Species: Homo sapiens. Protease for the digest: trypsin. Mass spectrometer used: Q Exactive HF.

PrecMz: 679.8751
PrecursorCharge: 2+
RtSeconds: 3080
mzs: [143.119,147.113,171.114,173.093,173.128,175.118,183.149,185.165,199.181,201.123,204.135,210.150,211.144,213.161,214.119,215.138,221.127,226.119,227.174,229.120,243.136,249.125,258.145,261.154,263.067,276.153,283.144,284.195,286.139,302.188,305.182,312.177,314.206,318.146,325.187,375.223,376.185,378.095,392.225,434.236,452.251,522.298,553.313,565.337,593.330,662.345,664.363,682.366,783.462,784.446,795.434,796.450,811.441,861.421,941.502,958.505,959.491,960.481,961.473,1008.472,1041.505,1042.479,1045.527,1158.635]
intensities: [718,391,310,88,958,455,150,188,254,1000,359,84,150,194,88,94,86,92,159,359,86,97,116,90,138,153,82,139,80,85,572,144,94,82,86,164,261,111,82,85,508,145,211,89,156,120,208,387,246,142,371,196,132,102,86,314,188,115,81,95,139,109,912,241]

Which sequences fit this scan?
SLISYLEQIHR (0.99)

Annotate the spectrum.
a2	173.128
y1	175.118
b2	201.123
y2	312.177
b3	314.206
y4	553.313
y5-H2O	664.363
y5	682.366
y6	795.434
y7-NH3	941.502
y7	958.505
y8	1045.527
y9	1158.635

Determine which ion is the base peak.
m/z 201.123 is identified as b2, representing the first 2 residues (SL), charge 1+.

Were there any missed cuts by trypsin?
None.

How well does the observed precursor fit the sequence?
theoretical_mz=679.8750; error=+0.2 ppm.